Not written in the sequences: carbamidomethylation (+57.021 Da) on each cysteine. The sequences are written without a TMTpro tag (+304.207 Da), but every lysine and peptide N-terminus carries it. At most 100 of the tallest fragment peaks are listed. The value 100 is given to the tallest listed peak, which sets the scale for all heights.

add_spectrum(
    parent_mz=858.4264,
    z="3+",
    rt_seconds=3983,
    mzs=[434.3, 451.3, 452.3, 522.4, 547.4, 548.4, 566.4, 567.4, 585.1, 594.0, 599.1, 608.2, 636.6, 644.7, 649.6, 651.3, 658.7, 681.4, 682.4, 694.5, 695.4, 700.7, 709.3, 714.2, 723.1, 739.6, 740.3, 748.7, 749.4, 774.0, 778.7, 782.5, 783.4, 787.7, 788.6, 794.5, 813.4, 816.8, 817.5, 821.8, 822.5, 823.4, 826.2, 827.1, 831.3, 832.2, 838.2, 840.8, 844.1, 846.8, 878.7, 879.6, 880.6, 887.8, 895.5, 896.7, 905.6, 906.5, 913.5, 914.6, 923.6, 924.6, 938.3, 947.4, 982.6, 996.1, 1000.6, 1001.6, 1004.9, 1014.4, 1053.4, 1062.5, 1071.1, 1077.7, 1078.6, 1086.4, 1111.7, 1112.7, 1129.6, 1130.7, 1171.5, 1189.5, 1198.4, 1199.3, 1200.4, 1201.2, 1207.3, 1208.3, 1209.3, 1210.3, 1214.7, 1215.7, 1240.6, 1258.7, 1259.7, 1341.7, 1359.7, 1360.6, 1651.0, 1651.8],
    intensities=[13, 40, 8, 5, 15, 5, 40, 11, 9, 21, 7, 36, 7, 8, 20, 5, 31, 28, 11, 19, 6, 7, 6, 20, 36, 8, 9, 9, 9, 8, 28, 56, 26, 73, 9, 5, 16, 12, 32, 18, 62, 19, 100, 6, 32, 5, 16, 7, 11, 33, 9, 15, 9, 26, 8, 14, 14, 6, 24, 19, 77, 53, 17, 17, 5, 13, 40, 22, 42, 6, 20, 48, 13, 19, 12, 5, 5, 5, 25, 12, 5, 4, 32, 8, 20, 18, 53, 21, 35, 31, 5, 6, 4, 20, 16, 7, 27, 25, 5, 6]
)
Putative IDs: {"ELFQTPGHTEESMTDDK": 0.99}
Molecular formula: C98[13C]14H175N23[15N]4O39S
Mass error: -1.5 ppm
Backbone bonds with an ion: 15 of 16
Source protein: Proliferation marker protein Ki-67 (MKI67, P46013)
Precursor neutral mass: 2572.257 Da
Order not fixed by the main ion series: P6-G7
Matched peaks: 451.3 (y1) | 566.4 (y2) | 681.4 (y3) | 782.5 (y4) | 913.5 (y5) | 1000.6 (y6) | 1129.6 (y7) | 1258.7 (y8) | 1359.7 (y9) | 826.2 (y12++) | 434.3 (b1) | 547.4 (b2) | 694.5 (b3) | 822.5 (b4) | 923.6 (b5) | 1077.7 (b7) | 1214.7 (b8) | 608.2 (b8++) | 658.7 (b9++) | 723.1 (b10++) | 787.7 (b11++) | 831.3 (b12++) | 896.7 (b13++) | 947.4 (b14++) | 1062.5 (b16++) | 895.5 (y5-H2O) | 982.6 (y6-H2O) | 1240.6 (y8-H2O) | 1341.7 (y9-H2O) | 905.6 (b5-H2O) | 649.6 (b9-H2O++) | 794.5 (a4) | 714.2 (y16+++ or b10-H2O++) | 452.3 (y1 13C) | 567.4 (y2 13C) | 682.4 (y3 13C) | 695.4 (b3 13C) | 783.4 (y4 13C) | 823.4 (b4 13C) | 924.6 (b5 13C) | 1001.6 (y6 13C) | 1078.6 (b7 13C) | 1130.7 (y7 13C) | 1259.7 (y8 13C) | 1360.6 (y9 13C)

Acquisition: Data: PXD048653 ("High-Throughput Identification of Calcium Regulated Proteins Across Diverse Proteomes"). The sample analysed here came from Homo sapiens. Sample details: strain: HEK293T; material: cell lysate, soluble fraction after heating; treatment: thermal gradient 42-62 °C (PISA); fraction: 2. The sample was digested using trypsin. Instrument: Orbitrap Eclipse, CID. Fragments were measured at unit resolution, so match them within 0.5 m/z.